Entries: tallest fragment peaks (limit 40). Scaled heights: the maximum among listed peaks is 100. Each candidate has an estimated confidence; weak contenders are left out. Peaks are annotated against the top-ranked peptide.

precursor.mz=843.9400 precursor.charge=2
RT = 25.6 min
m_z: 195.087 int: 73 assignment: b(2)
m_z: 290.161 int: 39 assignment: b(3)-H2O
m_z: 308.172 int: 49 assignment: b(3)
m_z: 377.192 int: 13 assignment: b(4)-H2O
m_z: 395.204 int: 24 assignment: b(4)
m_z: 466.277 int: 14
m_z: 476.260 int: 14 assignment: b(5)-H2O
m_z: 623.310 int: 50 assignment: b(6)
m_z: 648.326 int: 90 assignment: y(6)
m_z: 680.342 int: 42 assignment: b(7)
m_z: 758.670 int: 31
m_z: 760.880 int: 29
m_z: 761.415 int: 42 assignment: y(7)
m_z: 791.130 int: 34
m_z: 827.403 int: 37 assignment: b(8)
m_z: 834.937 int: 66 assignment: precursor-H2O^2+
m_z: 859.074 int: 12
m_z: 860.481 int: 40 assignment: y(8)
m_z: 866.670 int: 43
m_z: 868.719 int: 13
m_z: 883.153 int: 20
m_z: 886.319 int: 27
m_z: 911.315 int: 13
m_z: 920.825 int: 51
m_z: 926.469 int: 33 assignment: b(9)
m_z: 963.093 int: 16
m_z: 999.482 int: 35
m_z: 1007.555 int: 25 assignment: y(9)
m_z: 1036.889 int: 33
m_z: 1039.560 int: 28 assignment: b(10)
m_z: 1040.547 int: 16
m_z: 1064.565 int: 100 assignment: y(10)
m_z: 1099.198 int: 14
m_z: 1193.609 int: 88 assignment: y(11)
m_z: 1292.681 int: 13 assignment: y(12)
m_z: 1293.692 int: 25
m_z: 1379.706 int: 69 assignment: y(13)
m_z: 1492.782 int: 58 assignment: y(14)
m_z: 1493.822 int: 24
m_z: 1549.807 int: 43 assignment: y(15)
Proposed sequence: HGLSVEGFVLPSSTTR - 99%
PTMs: none
Elemental formula: C74H119N21O24
Precursor error: -4.9 ppm
Explained intensity: 70%
Bonds covered: 10 of 15
From protein: Phosphorylase b kinase regulatory subunit alpha, skeletal muscle isoform (PHKA1, P46020)
Protein positions: 1083-1098
Protein's organism: Homo sapiens
Measured neutral mass: 1685.865 Da
Order not fixed by the main ion series: P11-R16

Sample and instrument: The biological source of the sample is Homo sapiens. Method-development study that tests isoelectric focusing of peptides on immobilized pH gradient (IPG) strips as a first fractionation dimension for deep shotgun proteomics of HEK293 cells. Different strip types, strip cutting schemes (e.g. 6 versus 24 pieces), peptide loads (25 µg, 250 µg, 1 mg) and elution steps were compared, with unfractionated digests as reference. The sample: run type: fraction series; strain: HEK293; material: cells; fraction: 16. The fragments were produced by HCD.